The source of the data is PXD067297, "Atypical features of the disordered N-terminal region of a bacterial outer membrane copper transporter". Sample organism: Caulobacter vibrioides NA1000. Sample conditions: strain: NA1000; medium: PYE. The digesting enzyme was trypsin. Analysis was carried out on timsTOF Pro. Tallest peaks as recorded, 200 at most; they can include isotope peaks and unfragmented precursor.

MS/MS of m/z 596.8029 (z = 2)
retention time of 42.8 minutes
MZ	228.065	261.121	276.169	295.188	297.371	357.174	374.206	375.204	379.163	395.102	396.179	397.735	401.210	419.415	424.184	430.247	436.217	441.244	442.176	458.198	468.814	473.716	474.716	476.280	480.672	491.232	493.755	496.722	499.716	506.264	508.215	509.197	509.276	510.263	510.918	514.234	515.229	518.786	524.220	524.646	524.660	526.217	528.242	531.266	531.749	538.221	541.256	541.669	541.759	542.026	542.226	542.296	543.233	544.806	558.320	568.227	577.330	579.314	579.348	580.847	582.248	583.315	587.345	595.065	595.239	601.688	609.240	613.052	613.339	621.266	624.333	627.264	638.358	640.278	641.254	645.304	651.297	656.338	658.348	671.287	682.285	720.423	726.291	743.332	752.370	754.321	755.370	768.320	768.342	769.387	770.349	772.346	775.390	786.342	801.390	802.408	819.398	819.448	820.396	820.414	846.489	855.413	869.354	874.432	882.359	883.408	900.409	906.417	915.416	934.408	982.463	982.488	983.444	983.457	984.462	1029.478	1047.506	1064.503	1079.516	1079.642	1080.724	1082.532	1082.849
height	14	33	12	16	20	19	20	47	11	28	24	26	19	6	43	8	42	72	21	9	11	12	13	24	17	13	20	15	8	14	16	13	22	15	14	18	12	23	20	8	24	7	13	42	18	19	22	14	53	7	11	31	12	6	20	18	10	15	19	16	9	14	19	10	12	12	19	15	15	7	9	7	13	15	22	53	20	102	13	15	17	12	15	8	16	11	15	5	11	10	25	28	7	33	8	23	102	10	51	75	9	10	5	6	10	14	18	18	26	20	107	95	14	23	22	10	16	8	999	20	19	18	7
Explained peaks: 441.244 -> y3; 542.296 -> y4; 656.338 -> y5; 819.398 -> y6; 982.463 -> y7; 1079.516 -> y8; 374.206 -> b3; 276.169 -> y2-H2O; 801.390 -> y6-H2O; 531.749 -> y8-NH3²⁺; 261.121 -> internal PY; 424.184 -> internal PYY; 542.226 -> internal YYNT; 786.342 -> internal PYYNTF; 820.396 -> y6 M+1
Best hit: LPYYNTFFK
Confidence: high
Molecular formula: C61H81N11O14 | Calculated monoisotopic mass: 1191.5964 Da | Precursor error: -4.4 ppm | Share of listed intensity explained: 46% | Bonds covered: 6 of 8 | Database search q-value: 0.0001 | Organism: Caulobacter vibrioides | Measured neutral mass: 1191.591 Da | Peptide ends: one end was not made by the enzyme | Stretches of unproven order: F7-K9